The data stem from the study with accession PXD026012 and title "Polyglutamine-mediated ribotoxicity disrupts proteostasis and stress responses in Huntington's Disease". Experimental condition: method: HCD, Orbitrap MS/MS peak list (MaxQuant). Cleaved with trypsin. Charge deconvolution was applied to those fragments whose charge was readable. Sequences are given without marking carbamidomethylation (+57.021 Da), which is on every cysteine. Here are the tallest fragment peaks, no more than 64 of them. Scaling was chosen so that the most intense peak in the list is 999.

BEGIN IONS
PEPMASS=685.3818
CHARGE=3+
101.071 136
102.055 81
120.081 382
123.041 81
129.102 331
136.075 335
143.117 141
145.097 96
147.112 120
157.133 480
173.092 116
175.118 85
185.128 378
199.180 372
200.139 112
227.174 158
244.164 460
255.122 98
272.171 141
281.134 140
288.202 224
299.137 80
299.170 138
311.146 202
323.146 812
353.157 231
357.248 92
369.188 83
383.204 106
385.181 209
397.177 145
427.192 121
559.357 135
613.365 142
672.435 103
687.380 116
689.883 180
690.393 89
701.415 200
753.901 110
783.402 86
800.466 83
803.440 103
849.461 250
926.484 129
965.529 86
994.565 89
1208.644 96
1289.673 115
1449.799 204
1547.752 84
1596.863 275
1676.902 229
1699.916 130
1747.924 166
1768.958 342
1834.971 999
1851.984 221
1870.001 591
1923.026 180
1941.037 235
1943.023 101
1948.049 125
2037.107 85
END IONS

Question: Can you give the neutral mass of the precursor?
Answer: Using (m/z − 1.00728) × 3, the mass is 2053.124 Da.

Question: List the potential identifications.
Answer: LATATFAGIENKFGLYLPK
Probability: 0.99
Other contenders: -

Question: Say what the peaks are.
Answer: 102.055 imm E | 120.081 imm F | 129.102 y1-H2O | 136.075 imm Y | 147.112 y1 | 157.133 a2 | 185.128 b2 | 244.164 y2 | 357.248 y3 | 689.883 y12++ | 849.461 y15++ | 1449.799 y13 | 1596.863 y14 | 1768.958 y16 | 1851.984 y17-H2O | 1870.001 y17 | 1923.026 y18-H2O | 1941.037 y18

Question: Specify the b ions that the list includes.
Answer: b2.

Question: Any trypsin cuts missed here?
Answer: 1, on the C-terminal side of K12.